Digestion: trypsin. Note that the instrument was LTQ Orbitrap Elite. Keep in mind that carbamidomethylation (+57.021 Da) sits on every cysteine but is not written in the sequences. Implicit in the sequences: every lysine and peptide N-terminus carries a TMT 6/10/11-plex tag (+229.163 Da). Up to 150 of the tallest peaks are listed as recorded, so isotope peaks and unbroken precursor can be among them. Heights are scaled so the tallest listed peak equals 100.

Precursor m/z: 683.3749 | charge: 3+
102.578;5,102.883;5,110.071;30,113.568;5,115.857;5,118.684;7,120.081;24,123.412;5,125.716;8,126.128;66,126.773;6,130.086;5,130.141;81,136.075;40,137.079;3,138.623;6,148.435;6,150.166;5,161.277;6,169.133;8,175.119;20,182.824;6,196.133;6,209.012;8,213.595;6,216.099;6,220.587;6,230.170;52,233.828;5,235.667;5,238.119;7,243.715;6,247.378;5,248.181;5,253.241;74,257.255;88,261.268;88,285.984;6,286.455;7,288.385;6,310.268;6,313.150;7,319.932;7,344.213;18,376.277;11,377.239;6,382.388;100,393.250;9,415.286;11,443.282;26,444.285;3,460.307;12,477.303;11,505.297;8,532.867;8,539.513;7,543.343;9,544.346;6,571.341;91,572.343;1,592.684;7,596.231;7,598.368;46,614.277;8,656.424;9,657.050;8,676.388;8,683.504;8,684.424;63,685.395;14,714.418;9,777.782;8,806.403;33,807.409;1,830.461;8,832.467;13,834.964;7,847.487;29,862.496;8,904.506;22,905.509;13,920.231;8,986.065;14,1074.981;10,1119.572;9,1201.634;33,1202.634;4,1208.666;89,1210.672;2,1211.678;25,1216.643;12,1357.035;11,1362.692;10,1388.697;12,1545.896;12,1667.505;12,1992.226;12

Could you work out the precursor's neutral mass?
M = (m/z − 1.00728) × 3 = 2047.103 Da.

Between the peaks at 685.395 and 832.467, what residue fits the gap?
The residue matching the gap of 147.072 is phenylalanine (F), residue mass 147.068.

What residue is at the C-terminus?
Arginine (R).

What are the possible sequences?
NVQLYGPTNFSPVINR [0.99]

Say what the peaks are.
imm(F) (120.081) | tag reporter (126.128) | tag reporter (130.141) | imm(Y) (136.075) | imm(Y) iso1 (137.079) | y(1) (175.119) | intact tag (230.170) | internal PTN (313.150) | b(1) (344.213) | a(2) (415.286) | b(2) (443.282) | b(2) iso1 (444.285) | a(3) (543.343) | a(3) iso1 (544.346) | b(3) (571.341) | b(3) iso1 (572.343) | y(5) (598.368) | y(6) (685.395) | b(5)-17 (830.461) | y(7) (832.467) | b(5) (847.487) | b(6) (904.506) | b(6) iso1 (905.509) | y(11) (1201.634) | y(11) iso1 (1202.634) | b(9) (1216.643)

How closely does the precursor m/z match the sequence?
The expected m/z is 683.3757, making the error -1.2 ppm.

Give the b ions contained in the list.
b1, b2, b3, b5, b6 and b9.